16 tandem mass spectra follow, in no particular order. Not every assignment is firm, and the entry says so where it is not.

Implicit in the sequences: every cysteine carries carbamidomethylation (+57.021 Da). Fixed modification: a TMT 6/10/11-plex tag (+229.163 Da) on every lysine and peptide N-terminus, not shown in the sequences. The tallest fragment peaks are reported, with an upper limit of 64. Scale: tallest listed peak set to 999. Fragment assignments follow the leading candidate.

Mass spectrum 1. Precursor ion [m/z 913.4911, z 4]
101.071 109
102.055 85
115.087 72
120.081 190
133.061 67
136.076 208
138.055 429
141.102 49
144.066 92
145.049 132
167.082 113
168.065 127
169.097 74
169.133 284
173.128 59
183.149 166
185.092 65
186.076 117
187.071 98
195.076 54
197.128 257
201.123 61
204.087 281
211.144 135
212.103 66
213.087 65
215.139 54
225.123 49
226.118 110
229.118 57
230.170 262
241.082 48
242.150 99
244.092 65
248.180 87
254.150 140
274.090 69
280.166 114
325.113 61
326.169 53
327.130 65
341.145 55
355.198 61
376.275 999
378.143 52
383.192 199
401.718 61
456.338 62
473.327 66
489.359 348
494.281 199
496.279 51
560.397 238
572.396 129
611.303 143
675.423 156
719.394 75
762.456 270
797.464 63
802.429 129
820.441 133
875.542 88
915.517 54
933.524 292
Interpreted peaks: none made
Possible sequences: unassigned
Neutral mass: 3649.935 Da

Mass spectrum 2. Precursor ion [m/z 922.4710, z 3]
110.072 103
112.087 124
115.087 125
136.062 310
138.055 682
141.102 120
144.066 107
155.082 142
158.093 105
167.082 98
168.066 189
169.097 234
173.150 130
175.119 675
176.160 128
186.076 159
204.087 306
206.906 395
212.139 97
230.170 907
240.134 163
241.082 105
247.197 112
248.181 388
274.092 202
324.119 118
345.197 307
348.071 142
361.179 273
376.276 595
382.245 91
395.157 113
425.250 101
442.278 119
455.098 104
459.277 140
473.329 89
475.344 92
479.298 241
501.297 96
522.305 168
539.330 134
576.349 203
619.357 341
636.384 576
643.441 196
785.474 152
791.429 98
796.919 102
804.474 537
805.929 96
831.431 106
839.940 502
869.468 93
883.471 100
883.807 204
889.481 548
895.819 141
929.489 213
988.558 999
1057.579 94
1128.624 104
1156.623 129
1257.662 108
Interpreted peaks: y1 +R at 175.119; y4 +PGL at 442.278; y5 +P at 539.330; y6 +P at 636.384; y8 +PA at 804.474; y10 +PS at 988.558; b1 +D at 345.197; b2 +R at 501.297; b6 at 929.489; b9 +GGL at 1156.623; y1-17 at 158.093; y4-17 at 425.250; y5-17 at 522.305; y6-17 at 619.357; y11-98 at 1057.579; y13-98 at 1257.662; y18-98^2 at 869.468; b13-17^2 at 796.919; b14-98^2 at 839.940; a9 at 1128.624; precursor-98^3 at 889.481; internal PA-28 at 141.102; internal PG at 155.082; internal PA at 169.097; imm(R-17) at 112.087; cleaved tag at 230.170
Possible sequences: {"DREVAEGGLPRAES[+79.9663]PSPAPPPGLR isolated at M+1": "98%"}
Mods: phosphorylation on S14
Theoretical neutral mass: 2763.3908 Da
Neutral mass: 2764.391 Da (M+1 peak)
Stretches of unproven order: E3-E6, G7-L9, P10-S14, P15-S16, P17-A18, P21-L23

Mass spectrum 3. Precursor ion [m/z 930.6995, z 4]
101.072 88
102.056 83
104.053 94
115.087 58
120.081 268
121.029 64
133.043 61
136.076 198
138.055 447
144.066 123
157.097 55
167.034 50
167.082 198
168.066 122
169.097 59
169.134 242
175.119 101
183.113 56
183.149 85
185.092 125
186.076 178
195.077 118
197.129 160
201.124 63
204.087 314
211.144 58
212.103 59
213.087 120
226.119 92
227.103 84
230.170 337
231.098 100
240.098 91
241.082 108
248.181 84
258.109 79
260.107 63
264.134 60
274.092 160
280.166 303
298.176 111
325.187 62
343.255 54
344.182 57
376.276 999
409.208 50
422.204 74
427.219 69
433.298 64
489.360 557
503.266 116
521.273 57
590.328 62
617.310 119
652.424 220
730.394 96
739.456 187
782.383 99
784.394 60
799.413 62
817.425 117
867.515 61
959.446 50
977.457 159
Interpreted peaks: none made
Possible sequences: no confident match
Neutral mass: 3718.769 Da

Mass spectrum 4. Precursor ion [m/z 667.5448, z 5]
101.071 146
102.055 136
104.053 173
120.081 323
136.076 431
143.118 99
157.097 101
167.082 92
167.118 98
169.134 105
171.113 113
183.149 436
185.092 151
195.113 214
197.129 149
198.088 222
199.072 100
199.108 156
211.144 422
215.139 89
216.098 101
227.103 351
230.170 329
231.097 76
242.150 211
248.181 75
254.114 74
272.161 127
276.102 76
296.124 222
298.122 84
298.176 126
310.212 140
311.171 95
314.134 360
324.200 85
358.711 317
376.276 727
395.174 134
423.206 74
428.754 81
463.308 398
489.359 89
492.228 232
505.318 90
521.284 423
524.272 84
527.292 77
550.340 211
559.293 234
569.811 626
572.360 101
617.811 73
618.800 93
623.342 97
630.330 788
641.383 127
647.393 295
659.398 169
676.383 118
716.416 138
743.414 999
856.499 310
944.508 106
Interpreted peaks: none made
Possible sequences: unassigned
Neutral mass: 3332.688 Da

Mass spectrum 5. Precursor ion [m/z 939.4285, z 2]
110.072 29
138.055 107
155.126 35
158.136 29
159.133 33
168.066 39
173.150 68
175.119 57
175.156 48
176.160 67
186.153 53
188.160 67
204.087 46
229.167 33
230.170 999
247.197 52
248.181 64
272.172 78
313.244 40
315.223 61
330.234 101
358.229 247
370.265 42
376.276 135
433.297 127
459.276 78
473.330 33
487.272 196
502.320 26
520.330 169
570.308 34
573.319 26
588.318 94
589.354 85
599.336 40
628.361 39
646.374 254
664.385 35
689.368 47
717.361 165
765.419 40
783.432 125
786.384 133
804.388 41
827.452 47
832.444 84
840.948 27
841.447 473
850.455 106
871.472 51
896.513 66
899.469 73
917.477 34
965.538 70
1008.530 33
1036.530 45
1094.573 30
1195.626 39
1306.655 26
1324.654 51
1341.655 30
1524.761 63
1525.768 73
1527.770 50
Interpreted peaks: y1 +K at 376.276; y2 +G at 433.297; y3 +S at 520.330; b1 +Q at 358.229; b2 +E at 487.272; b3 +T at 588.318; b4 +E at 717.361; y3-18 at 502.320; y4-98 at 589.354; y5-98 at 646.374; y6-98 at 783.432; y7-98 at 896.513; b3-18 at 570.308; b5-98 at 786.384; b6-98 at 899.469; b7-98 at 1036.530; a1 at 330.234; a2 at 459.276; a4 at 689.368; imm(H) at 110.072; cleaved tag at 230.170
Possible sequences: {"QETES[+79.9663]LHGS[+79.9663]SGK": "95%", "QETES[+79.9663]LHGSS[+79.9663]GK": "5%"}
Mods: phosphorylation on S5 and phosphorylation on S9
Theoretical neutral mass: 1876.8375 Da
Neutral mass: 1876.842 Da
Stretches of unproven order: S5-S9

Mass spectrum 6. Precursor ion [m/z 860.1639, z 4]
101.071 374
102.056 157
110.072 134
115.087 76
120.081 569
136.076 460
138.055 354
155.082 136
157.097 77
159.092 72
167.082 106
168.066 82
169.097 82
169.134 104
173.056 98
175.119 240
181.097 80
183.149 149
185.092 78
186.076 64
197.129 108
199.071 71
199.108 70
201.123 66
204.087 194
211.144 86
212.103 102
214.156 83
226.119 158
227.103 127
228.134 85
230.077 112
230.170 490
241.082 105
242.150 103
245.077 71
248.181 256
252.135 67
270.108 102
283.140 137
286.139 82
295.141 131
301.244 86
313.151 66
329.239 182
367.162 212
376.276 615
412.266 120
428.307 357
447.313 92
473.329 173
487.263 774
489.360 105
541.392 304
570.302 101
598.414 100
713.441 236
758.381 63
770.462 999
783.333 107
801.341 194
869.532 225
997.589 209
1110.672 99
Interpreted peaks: none made
Possible sequences: no peptide assigned
Neutral mass: 3436.626 Da

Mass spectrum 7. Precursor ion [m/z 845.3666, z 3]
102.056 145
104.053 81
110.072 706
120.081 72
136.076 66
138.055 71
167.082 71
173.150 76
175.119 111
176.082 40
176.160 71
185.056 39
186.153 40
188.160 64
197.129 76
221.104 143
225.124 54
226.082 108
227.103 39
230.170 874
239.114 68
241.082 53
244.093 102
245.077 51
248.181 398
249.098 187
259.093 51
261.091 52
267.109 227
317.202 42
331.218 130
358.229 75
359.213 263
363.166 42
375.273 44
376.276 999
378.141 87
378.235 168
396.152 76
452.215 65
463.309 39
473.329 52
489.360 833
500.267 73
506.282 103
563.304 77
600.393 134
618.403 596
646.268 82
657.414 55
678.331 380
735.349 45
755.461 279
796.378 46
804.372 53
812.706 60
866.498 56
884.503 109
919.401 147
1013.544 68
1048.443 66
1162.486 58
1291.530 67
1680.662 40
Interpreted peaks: y1 +K at 376.276; y2 +L at 489.360; y3 +E at 618.403; y4 +H at 755.461; y4^2 at 378.235; y5 +E at 884.503; y6 +E at 1013.544; b1 +E at 359.213; b2 +F at 506.282; b3 +G at 563.304; b4 +D at 678.331; b5 +G at 735.349; y3-18 at 600.393; y5-18 at 866.498; b6-98 at 804.372; b7-98 at 919.401; b8-98 at 1048.443; b9-98 at 1162.486; b10-98 at 1291.530; b13-98 at 1680.662; a1 at 331.218; internal EN-18 at 226.082; internal EH-28 at 239.114; internal EE-18 at 241.082; internal EN at 244.093; internal DE at 245.077; internal EH-18 at 249.098; internal EE at 259.093; internal EM at 261.091; internal EH at 267.109; internal EEH-18 at 378.141; internal EEH at 396.152; imm(E) at 102.056; imm(M) at 104.053; imm(H) at 110.072; imm(F) at 120.081; cleaved tag at 230.170
Possible sequences: {"EFGDGS[+79.9663]DENEMEEHELK isolated at M+1": "99%"}
Mods: phosphorylation on S6
Theoretical neutral mass: 2532.0769 Da
Neutral mass: 2533.078 Da (M+1 peak)
Stretches of unproven order: S6-M11

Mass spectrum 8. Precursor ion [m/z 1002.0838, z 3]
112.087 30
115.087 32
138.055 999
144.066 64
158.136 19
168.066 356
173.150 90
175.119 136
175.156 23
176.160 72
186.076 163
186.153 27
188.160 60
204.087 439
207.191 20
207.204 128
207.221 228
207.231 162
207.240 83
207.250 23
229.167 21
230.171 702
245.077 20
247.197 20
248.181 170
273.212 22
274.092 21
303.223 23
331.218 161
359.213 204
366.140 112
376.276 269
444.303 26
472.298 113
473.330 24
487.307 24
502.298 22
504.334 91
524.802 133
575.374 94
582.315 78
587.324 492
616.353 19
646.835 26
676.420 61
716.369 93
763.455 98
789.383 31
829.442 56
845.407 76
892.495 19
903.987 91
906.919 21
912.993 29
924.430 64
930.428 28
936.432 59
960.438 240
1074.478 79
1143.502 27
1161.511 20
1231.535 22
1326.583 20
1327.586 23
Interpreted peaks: none made
Possible sequences: unknown
Neutral mass: 3003.230 Da

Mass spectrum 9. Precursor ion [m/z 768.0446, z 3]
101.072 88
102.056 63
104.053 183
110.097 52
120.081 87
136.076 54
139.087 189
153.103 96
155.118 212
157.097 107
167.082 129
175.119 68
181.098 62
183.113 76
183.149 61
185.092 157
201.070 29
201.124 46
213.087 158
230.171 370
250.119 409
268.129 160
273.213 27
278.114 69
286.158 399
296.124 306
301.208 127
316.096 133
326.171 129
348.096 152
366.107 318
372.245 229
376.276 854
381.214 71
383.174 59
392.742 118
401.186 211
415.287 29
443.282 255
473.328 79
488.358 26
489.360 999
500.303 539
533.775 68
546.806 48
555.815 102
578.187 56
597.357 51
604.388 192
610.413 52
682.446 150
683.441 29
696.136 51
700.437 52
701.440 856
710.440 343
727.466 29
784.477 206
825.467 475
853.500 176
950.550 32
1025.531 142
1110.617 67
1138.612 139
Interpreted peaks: y1 +K at 376.276; y2 +I at 489.360; y3 +D at 604.388; y4 +P at 701.440; y7^2 +PST[+79.9663] at 533.775; b1 +A at 301.208; b2 +A at 372.245; b3 +A at 443.282; b4 +G at 500.303; b5 +P at 597.357; b6 +L at 710.440; b7 +D at 825.467; y5-98 at 784.477; y5-98^2 at 392.742; b9-98 at 1025.531; b10-98 at 1138.612; a1 at 273.213; a3 at 415.287; a6 at 682.446; internal PS-28 at 157.097; internal PS-18 at 167.082; internal PS at 185.092; internal PD at 213.087; internal PLD at 326.171; internal PST[+79.9663]-18 at 348.096; internal PST[+79.9663] at 366.107; internal PST[+79.9663]PD at 578.187; imm(M) at 104.053; cleaved tag at 230.171; a6 13C at 683.441
Possible sequences: {"AAAGPLDMS[+79.9663]LPST[+79.9663]PDIK": "90%", "AAAGPLDMSLPS[+79.9663]T[+79.9663]PDIK": "5%"}
Mods: phosphorylation on S9 and phosphorylation on T13
Theoretical neutral mass: 2301.1134 Da
Neutral mass: 2301.112 Da
Stretches of unproven order: M8-L10, P11-T13

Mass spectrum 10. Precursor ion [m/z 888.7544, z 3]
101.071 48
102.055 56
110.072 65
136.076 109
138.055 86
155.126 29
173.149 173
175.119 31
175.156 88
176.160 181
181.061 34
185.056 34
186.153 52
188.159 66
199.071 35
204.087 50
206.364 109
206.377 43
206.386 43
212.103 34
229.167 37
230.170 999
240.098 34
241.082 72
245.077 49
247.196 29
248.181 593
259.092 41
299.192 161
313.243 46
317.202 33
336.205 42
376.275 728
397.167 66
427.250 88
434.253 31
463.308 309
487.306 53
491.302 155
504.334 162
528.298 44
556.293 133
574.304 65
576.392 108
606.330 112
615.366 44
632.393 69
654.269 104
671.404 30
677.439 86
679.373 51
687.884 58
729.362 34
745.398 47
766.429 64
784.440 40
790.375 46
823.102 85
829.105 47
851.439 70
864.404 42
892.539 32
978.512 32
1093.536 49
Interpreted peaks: y1 +K at 376.275; y2 +D at 491.302; y3 +D at 606.330; b1 +S[+79.9663] at 397.167; b3 +QE at 654.269; b5 +PI at 864.404; y5-98 at 790.375; y8-98^2 at 687.884; y9-98^2 at 745.398; y11-98^2 at 851.439; b2-98 at 427.250; b3-98 at 556.293; b5-98 at 766.429; b7-98 at 978.512; b8-98 at 1093.536; imm(Q) at 101.071; imm(E) at 102.055; cleaved tag at 230.170
Possible sequences: {"S[+79.9663]QEPIPDDQKVS[+79.9663]DDDK isolated at M+1": "99%"}
Mods: phosphorylation on S1 and phosphorylation on S12
Theoretical neutral mass: 2662.2385 Da
Neutral mass: 2663.241 Da (M+1 peak)
Stretches of unproven order: Q2-E3, P4-I5, P6-D13

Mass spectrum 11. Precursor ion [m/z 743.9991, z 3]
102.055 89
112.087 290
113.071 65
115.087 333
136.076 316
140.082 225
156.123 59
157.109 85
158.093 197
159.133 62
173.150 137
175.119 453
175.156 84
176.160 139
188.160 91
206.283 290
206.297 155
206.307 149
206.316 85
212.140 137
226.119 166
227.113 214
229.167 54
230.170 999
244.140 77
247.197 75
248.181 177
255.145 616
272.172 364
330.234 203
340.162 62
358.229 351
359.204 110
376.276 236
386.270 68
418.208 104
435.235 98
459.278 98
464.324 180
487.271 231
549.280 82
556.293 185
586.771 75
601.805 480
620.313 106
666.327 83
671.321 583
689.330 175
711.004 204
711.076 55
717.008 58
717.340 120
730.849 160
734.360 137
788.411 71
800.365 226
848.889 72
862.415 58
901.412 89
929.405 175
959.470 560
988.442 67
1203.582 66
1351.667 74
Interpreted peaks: y1 +R at 175.119; y2 +P at 272.172; y3 +Y at 435.235; y4 +N at 549.280; y5 +A at 620.313; y6 +N at 734.360; y7 +Q at 862.415; y8 +P at 959.470; y10^2 +SR at 601.805; y11^2 +E at 666.327; y12^2 +E at 730.849; b1 +Q at 358.229; b2 +E at 487.271; y1-18 at 157.109; y1-17 at 158.093; y2-17 at 255.145; y3-17 at 418.208; b3-98 at 556.293; b4-98 at 671.321; b5-98 at 800.365; b6-98 at 929.405; b8-98^2 at 586.771; b13-98^2 at 848.889; a1 at 330.234; a2 at 459.278; precursor-98^3 at 711.004; internal PQ at 226.119; internal SR at 244.140; internal PQN at 340.162; imm(E) at 102.055; imm(R-17) at 112.087; imm(Y) at 136.076; cleaved tag at 230.170
Possible sequences: {"QES[+79.9663]DEESRPQNANYPR isolated at M+1": "99%"}
Mods: phosphorylation on S3
Theoretical neutral mass: 2227.9698 Da
Neutral mass: 2228.975 Da (M+1 peak)
Stretches of unproven order: S3-D4, S7-R8

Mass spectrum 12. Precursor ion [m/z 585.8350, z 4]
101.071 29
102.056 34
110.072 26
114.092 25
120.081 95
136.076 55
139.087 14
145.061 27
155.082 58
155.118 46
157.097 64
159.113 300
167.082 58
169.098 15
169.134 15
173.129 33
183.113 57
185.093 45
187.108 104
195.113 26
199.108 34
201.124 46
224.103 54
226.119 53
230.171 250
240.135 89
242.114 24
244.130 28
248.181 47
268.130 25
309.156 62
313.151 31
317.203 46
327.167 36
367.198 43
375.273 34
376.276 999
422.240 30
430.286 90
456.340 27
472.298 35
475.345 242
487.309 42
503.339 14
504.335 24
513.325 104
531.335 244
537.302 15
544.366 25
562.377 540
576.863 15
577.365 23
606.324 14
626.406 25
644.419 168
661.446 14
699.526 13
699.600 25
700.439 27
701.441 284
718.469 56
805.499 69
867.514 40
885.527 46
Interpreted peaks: y1 +K at 376.276; y2 +V at 475.345; y3 +S at 562.377; y4 +V at 661.446; y5 +G at 718.469; y6 +S at 805.499; b1 +S at 317.203; b2 +L at 430.286; b3 +T at 531.335; b4 +L at 644.419; b5 +G at 701.441; b7 +PS at 885.527; y3-18 at 544.366; b3-18 at 513.325; b4-18 at 626.406; b7-18 at 867.514; a3 at 503.339; internal GS at 145.061; internal GP at 155.082; internal GV at 157.097; internal VS-28 at 159.113; internal PS-18 at 167.082; internal VS-18 at 169.098; internal SL-28 at 173.129; internal SL-18 at 183.113; internal PS at 185.093; internal VS at 187.108; internal SL at 201.124; internal GPS-18 at 224.103; internal SGV-18 at 226.119; internal GPS at 242.114; internal SGV at 244.130; cleaved tag at 230.171
Possible sequences: {"SLTLGPSLS[+79.9663]LGSISGVSVK": "55%", "SLTLGPSLSLGS[+79.9663]ISGVSVK": "35%", "SLTLGPS[+79.9663]LSLGSISGVSVK": "5%"}
Neutral mass: 2339.311 Da

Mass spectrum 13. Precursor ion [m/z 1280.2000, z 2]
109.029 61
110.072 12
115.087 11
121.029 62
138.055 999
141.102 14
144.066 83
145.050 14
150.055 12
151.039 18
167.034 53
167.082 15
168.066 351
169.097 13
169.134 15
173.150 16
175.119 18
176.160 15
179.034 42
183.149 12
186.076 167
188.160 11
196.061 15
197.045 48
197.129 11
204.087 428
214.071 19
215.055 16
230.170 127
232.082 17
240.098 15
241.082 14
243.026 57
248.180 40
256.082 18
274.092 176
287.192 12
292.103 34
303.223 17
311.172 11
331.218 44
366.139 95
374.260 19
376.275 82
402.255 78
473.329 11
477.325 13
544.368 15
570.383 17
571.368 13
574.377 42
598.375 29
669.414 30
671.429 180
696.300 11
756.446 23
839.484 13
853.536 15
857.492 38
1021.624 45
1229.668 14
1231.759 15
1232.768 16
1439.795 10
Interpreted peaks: y1 +K at 376.275; y2 +T at 477.325; y3 +P at 574.377; y4 +P at 671.429; b1 +T at 331.218; b2 +A at 402.255; b4 +PV at 598.375; b5 +A at 669.414; b6 +S at 756.446; b7 +T at 857.492; b11 at 1229.668; b13 +PI at 1439.795; y6-98 at 853.536; y8-98 at 1021.624; y10-98 at 1231.759; b7-18 at 839.484; a1 at 303.223; a2 at 374.260; a4 at 570.383; cleaved tag at 230.170; y10-98 13C at 1232.768
Possible sequences: {"TAPVASTPSSTPIPALS[+79.9663]PPTK isolated at M+1": "99%"}
Mods: phosphorylation on S17
Theoretical neutral mass: 2557.3810 Da
Neutral mass: 2558.385 Da (M+1 peak)
Stretches of unproven order: P3-V4, P8-T11, P12-I13, P14-S17

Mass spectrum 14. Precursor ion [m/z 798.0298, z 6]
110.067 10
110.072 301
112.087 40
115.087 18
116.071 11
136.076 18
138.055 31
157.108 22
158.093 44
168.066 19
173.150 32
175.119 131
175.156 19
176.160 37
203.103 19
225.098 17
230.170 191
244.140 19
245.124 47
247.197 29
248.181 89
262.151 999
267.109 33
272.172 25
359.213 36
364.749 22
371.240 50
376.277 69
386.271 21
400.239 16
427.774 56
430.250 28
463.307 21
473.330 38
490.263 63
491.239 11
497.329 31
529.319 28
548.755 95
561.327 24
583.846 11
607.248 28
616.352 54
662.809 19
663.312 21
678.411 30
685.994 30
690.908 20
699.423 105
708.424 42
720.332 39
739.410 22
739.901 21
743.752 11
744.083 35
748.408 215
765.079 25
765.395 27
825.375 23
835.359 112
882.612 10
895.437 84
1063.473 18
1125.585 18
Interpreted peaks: none made
Possible sequences: no confident match
Neutral mass: 4782.135 Da

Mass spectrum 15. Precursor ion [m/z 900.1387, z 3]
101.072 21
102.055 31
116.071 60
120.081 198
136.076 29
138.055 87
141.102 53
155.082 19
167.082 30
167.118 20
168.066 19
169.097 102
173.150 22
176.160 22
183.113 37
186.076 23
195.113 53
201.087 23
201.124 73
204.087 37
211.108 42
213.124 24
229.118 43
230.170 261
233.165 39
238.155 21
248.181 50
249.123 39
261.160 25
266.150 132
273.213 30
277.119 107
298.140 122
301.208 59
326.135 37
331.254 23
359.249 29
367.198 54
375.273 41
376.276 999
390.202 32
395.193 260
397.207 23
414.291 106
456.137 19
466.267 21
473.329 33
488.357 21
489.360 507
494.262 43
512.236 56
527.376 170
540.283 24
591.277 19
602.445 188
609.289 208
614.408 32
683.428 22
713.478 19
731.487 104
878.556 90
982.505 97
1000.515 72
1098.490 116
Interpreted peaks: none made
Possible sequences: no reliable match
Neutral mass: 2697.394 Da

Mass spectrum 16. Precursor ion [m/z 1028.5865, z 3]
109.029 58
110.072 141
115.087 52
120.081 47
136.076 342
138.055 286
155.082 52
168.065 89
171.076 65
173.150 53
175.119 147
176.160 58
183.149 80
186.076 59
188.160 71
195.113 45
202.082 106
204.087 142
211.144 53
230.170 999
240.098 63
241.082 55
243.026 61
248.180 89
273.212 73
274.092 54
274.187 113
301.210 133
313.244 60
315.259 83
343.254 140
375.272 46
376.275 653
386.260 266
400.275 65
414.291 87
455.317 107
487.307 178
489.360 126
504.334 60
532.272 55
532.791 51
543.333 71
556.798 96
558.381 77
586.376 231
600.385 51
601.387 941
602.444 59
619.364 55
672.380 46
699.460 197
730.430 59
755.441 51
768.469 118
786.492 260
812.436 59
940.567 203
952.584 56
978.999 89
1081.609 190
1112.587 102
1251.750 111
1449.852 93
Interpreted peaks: none made
Possible sequences: unassigned
Neutral mass: 3082.738 Da

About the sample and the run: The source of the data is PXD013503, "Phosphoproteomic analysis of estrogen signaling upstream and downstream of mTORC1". Biological source: Homo sapiens. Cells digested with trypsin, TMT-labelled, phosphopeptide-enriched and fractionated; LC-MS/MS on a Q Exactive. MS used: Q Exactive.